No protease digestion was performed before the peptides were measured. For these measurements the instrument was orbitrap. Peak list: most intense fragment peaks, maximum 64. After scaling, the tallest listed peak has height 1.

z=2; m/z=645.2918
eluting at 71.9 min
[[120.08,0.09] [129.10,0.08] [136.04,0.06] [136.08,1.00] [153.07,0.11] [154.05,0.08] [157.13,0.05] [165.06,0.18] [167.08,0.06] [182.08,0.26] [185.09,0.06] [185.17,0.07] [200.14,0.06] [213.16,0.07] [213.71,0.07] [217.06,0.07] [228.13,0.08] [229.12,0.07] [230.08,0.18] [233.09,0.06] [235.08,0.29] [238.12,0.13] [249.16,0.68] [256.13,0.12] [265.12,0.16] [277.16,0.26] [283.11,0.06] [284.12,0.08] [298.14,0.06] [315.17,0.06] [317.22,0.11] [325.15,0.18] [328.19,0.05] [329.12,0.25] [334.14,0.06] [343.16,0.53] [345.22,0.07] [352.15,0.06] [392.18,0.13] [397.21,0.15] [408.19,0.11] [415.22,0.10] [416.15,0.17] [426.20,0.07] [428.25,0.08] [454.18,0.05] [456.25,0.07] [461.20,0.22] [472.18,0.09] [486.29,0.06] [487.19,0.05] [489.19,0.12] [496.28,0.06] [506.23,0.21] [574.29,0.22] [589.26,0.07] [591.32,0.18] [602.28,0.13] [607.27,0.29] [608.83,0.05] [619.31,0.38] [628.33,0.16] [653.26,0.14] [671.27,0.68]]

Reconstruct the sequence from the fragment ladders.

The precursor at m/z 645.2918, charge 2+, has a neutral mass of 1288.569 Da.

y ladder as read from the C-terminus, with water plus a proton (19.018) as the base:
y1 182.08: +163.06 = Y
y2 329.12: +147.04 = M(+15.99)
y3 416.15: +87.03 = S
y4 487.19: +71.04 = A
y6 671.27: +184.08 = a gap that fits P + S (order open)
Gap from the last y ion to MH+: 618.31 = an open gap

Start at 1.007 (a proton) and follow the b series from the N-terminus:
b2 277.16: +276.15 = a gap that fits L/I + Y (order open)
b3 392.18: +115.02 = D
b4 506.23: +114.05 = N
b5 619.31: +113.08 = L/I

So far the sequence reads [276.15 Da]DNL[184.08 Da]ASM[Oxidation]Y, with masses in place of the unread parts. Any L could be I.

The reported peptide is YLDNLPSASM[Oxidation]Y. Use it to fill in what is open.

- YL: calculated 276.147, observed 276.15
- PS: calculated 184.085, observed 184.08
Calculated mass 1288.565 Da; observed 1288.569 Da.

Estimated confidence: 99%
Marked peaks:
136.08,imm. Y
671.27,y6
249.16,a2
343.16,int. LDN
619.31,b5
235.08,int. SM[Oxidation]
607.27,y6-CH4SO
182.08,y1
277.16,b2
329.12,y2
506.23,b4
591.32,a5
230.08,int. DN
416.15,y3
265.12,y2-CH4SO
653.26,y6-H2O
238.12,int. PSA-H2O
392.18,b3
602.28,b5-NH3
256.13,int. PSA
228.13,int. NL
217.06,int. SM[Oxidation]-H2O
456.25,int. LDNL
229.12,int. LD
352.15,y3-CH4SO
185.09,int. PS
200.14,int. NL-CO
167.08,int. PS-H2O
487.19,y4